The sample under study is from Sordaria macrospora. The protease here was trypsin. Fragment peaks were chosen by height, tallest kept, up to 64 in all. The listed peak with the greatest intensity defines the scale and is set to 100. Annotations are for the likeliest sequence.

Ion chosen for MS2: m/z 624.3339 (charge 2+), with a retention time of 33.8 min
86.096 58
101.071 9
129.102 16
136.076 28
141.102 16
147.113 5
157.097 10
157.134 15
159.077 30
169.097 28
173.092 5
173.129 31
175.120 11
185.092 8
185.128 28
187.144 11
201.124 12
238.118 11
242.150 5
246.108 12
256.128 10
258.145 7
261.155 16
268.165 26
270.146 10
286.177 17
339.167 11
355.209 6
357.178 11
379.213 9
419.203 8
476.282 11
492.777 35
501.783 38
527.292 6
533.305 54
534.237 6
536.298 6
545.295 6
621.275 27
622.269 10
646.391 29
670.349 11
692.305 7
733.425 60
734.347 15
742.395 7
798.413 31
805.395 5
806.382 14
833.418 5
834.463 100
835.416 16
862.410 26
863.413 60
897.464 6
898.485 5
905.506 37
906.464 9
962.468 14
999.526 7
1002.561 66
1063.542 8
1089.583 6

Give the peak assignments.
175.120: y1 +R
476.282: y4 +SLT
533.305: y5 +G
646.391: y6 +I
733.425: y7 +S
834.463: y8 +T
905.506: y9 +A
1002.561: y10 +P
501.783: y10++
1089.583: y11 +S
545.295: y11++
159.077: b2 +SA
246.108: b3 +S
492.777: y10-H2O++
536.298: y11-H2O++
141.102: int PA-CO
157.097: int SP-CO
169.097: int PA
173.092: int AT
173.129: int SI-CO
185.092: int SP
201.124: int SI
238.118: int ASP-H2O
256.128: int ASP
258.145: int SIG
270.146: int PAT
357.178: int SPAT
86.096: L/I immonium

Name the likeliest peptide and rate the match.
SASPATSIGSLTR
Est. probability: 0.99
Likely co-fragmented peptide: IATVGALSDM(ox)PR (2+, m/z 623.83): b2 185.128, b3 286.177, y4 534.237, y6 734.347, y8 862.410